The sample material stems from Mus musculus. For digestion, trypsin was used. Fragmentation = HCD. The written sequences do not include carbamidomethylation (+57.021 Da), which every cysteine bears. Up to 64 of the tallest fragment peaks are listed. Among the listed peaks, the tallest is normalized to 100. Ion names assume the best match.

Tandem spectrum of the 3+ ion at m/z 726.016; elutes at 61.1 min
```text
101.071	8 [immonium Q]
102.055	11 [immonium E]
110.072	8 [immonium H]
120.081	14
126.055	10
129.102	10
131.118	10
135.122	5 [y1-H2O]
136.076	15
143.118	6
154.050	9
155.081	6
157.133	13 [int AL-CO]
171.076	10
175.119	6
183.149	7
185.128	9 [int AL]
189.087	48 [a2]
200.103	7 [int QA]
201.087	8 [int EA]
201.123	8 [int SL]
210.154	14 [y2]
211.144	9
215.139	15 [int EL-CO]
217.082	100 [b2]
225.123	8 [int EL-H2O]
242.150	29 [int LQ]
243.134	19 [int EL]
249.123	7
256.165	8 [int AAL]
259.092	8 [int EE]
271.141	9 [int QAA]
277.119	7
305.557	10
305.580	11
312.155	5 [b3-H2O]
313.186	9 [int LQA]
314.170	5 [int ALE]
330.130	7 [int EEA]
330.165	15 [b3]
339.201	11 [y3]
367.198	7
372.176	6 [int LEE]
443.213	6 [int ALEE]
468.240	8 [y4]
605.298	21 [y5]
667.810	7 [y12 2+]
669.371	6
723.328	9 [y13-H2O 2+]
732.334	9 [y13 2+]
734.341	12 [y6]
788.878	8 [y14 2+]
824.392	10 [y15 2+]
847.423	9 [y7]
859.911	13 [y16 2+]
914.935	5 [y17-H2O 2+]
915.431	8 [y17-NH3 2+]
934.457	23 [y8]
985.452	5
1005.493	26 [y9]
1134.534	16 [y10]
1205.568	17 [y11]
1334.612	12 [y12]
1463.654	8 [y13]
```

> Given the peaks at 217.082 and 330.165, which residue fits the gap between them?
Observed difference: 113.083. Matching residue: leucine or isoleucine (L/I). Residue mass: 113.084.

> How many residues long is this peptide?
20 residues in total.

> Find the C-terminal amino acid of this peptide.
Lysine, written K.

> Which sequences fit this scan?
SELQAALEEAEASLEHEEGK[Label:13C(6)] [99%]